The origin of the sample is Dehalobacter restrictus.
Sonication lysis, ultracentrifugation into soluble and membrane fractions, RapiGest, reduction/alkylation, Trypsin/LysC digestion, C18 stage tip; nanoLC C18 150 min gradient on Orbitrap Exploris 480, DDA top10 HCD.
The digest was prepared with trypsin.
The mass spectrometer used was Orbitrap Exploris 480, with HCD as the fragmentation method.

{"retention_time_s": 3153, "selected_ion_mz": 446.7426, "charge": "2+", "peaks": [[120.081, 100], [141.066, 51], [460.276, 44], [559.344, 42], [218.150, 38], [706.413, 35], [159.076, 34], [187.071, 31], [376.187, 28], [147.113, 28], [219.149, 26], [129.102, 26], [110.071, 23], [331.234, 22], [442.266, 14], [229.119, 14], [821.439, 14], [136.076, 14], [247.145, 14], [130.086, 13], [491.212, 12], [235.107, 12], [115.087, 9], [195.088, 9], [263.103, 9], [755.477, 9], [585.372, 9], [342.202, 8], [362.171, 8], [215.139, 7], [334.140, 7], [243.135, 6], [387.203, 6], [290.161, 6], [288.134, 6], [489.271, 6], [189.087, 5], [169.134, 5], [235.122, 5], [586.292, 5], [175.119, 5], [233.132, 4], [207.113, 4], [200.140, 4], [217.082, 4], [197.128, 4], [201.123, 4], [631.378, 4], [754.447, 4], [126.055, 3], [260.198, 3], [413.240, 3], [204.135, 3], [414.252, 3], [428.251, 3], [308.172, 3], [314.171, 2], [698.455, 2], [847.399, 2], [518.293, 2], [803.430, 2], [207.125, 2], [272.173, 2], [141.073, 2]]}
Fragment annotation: y1 +K at 147.11, y2 +A at 218.15, y3 +I at 331.23, y4 +E at 460.28, y5 +V at 559.34, y6 +F at 706.41, y7 +D at 821.44, b2 +AD at 187.07, b3 +F at 334.14, y1-H2O at 129.10, y1-NH3 at 130.09, y2-H2O at 200.14, y2-NH3 at 201.12, y4-H2O at 442.27, y7-H2O at 803.43, a2 at 159.08, int EI-CO at 215.14, int FV-CO at 219.15, int VE at 229.12, int DF-CO at 235.11, int EI at 243.14, int FV at 247.15, int DF at 263.10, int EIA at 314.17, int VEI at 342.20, int DFV at 362.17, int FVE at 376.19, int VEIA at 413.24, int FVEI at 489.27, int DFVE at 491.21, immonium F at 120.08
Ranked matches:
1. ADFVEIAK (confidence 99%)
Modifications: none
Molecular formula: C41H65N9O13
Monoisotopic mass: 891.4702 Da
Precursor error: +0.5 ppm
Explained intensity: 73%
Bonds covered: 7 of 7